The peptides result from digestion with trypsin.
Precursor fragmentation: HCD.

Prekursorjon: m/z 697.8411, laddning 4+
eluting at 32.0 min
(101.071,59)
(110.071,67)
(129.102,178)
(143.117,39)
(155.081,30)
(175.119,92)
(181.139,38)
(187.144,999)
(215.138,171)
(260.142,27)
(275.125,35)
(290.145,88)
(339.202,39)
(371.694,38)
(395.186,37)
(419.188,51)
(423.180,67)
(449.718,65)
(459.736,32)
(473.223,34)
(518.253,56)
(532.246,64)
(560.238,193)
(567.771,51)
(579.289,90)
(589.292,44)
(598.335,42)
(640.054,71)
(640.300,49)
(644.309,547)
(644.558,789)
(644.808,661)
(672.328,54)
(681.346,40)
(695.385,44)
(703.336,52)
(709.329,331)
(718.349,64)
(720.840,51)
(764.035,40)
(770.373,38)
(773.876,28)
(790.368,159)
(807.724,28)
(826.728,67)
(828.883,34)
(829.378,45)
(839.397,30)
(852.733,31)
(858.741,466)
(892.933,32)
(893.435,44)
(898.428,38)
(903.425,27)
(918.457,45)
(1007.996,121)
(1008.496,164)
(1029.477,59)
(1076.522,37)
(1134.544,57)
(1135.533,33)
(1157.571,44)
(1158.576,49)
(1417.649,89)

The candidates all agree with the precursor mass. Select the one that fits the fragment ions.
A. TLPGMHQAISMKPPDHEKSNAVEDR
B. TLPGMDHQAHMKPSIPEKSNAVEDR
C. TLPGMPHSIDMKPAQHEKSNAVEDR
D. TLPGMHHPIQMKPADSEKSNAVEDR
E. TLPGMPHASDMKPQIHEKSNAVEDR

Option D: TLPGMHHPIQMKPADSEKSNAVEDR.

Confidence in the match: secure, 99%
Peak identities: 175.119 [y1], 290.145 [y2], 419.188 [y3], 518.253 [y4], 589.292 [y5], 703.336 [y6], 790.368 [y7], 918.457 [y8], 459.736 [y8(2+)], 1134.544 [y10], 567.771 [y10(2+)], 1417.649 [y13], 709.329 [y13(2+)], 473.223 [y13(3+)], 1007.996 [y18(2+)], 672.328 [y18(3+)], 1076.522 [y19(2+)], 858.741 [y23(3+)], 644.309 [y23(4+)], 215.138 [b2], 187.144 [a2], 155.081 [int. PG], 260.142 [int. MK], 275.125 [int. HH], 339.202 [int. PIQ], 423.180 [int. PGMH], 560.238 [int. PGMHH], 598.335 [int. PIQMK], 695.385 [int. PIQMKP], 101.071 [imm. Q], 110.071 [imm. H], 644.558 [y23(4+) iso1], 644.808 [y23(4+) iso2], 1008.496 [y18(2+) iso1]